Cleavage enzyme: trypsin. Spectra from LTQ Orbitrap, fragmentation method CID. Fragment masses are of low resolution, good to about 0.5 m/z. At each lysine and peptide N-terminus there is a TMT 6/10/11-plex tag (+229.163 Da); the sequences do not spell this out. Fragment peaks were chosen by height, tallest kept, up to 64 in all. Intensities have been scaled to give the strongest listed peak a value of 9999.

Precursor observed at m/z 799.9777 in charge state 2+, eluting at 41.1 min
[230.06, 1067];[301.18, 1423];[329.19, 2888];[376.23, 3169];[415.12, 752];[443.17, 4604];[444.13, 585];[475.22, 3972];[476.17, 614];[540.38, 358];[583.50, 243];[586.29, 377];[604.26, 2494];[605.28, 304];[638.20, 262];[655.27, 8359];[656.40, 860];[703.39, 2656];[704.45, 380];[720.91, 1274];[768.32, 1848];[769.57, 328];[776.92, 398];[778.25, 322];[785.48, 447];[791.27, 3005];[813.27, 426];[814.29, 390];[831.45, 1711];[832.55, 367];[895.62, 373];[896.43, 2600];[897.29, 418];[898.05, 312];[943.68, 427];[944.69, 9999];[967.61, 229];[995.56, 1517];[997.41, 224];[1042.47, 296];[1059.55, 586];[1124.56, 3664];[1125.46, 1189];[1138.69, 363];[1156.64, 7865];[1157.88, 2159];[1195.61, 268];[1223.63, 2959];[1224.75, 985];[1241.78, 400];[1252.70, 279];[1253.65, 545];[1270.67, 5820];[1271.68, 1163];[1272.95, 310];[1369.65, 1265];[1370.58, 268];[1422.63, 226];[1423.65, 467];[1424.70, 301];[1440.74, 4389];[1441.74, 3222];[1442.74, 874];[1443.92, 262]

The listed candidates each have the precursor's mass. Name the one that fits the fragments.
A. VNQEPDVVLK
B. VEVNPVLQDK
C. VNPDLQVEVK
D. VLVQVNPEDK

It is C, VNPDLQVEVK. The b and y ions that match come to 6 for A, 7 for B, 18 for C and 7 for D.

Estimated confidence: 0.99
What each peak is: y6 944.69 | b4 655.27 | y8 1156.64 | y9 1270.67 | b2 443.17 | y2 475.22 | b8 1124.56 | y1 376.23 | precursor-18^2+ 791.27 | b9 1223.63 | b1 329.19 | y4 703.39 | b6 896.43 | y3 604.26 | b5 768.32 | y5 831.45 | b7 995.56 | a1 301.18 | b8 13C 1125.46 | y9 13C 1271.68 | b9 13C 1224.75 | b4 13C 656.40 | a2 415.12 | y2 13C 476.17 | y7 1059.55 | b2 13C 444.13 | y9-17 1253.65 | b6 13C 897.29 | y4 13C 704.45 | y3-18 586.29 | y5 13C 832.55 | y8-18 1138.69 | b3 540.38 | y3 13C 605.28 | y7-17 1042.47 | y9-18 1252.70 | a9 1195.61 | b4-17 638.20 | a7 967.61